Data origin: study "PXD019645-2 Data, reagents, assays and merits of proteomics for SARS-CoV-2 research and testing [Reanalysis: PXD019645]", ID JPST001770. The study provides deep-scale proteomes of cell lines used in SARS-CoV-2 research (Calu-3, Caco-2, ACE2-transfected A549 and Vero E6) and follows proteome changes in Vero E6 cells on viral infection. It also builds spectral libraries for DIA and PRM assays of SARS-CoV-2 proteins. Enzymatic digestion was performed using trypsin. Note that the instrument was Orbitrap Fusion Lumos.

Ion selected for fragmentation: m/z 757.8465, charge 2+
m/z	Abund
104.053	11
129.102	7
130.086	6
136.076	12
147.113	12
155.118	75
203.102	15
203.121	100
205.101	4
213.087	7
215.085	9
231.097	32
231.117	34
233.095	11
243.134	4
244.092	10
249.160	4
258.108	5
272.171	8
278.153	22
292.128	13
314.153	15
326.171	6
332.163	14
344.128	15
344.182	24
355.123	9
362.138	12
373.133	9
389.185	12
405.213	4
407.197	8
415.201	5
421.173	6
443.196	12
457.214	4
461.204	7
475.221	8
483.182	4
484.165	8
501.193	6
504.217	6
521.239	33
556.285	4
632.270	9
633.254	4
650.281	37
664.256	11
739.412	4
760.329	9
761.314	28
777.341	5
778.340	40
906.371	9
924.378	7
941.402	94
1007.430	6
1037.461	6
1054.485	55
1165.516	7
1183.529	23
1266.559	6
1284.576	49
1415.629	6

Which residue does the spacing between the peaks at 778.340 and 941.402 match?
That is a gap of 163.062, so it matches tyrosine (Y) (residue mass 163.063).

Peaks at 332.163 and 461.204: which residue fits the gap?
Observed 129.041, residue mass 129.043, matched to glutamate (E).

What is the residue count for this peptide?
12 residues.

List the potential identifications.
VMTELYQENEMK (almost certain)

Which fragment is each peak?
a2 203.121, y7 941.402, y8 1054.485, y10 1284.576, y6 778.340, y5 650.281, b2 231.117, y4 521.239, int TE 231.097, y6-NH3 761.314, int TEL 344.182, y9 1183.529, y2 278.153, int TE-CO 203.102, int MTE-H2O 344.128, b3-H2O 314.153, b3 332.163, int YQ 292.128, int MTE 362.138, y3-H2O 389.185, b4-H2O 443.196, y1 147.113, Y immonium 136.076, int MT 233.095, M immonium 104.053, int EN 244.092, y6-H2O 760.329, int ENE 373.133, int MT-H2O 215.085, int ENE-H2O 355.123, y5-H2O 632.270, y3 407.197, int MTEL 475.221, y9-H2O 1165.516, y7-NH3 924.378, y1-H2O 129.102, b4 461.204, int TE-H2O 213.087, y10-H2O 1266.559, int QENE 501.193, y11 1415.629, int YQE 421.173, y1-NH3 130.086, y4-NH3 504.217, int TEL-H2O 326.171, y8-NH3 1037.461, int QE 258.108, int EL 243.134, b5-H2O 556.285, y5-NH3 633.254, int MT-CO 205.101, int LYQ 405.213

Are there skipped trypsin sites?
No missed cleavages.

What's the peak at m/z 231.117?
The m/z 231.117 peak is b2, meaning the first 2 residues (VM), charge 1+.

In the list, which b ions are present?
b2, b3 and b4.

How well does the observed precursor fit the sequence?
Calculated m/z 757.8469 implies an error of -0.5 ppm.